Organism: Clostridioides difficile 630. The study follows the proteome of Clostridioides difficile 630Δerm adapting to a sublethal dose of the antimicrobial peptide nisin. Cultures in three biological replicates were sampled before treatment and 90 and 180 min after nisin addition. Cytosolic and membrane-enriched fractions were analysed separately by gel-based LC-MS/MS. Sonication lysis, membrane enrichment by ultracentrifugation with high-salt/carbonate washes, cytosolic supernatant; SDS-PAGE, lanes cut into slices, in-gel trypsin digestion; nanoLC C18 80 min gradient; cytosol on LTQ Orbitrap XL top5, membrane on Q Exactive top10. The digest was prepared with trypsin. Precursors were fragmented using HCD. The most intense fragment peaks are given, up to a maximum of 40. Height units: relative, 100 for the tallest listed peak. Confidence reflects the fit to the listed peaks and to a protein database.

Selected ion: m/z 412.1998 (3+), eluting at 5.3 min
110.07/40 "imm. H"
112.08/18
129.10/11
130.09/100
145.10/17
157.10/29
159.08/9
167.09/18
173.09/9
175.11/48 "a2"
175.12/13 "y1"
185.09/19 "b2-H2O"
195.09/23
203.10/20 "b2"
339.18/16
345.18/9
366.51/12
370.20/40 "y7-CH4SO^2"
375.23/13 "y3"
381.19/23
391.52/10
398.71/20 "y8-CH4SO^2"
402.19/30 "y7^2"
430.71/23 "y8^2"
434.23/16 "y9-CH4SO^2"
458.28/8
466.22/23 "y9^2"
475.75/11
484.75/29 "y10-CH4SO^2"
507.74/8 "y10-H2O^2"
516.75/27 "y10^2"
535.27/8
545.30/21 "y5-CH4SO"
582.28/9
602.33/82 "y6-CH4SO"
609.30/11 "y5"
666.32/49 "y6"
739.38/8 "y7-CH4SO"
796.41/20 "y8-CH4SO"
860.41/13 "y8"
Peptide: TTTAGHGSM[Oxidation]SLR
Confidence: high
Elemental formula: C48H83N17O19S
Monoisotopic mass: 1233.5772 Da
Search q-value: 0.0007
Protein's organism: Clostridioides difficile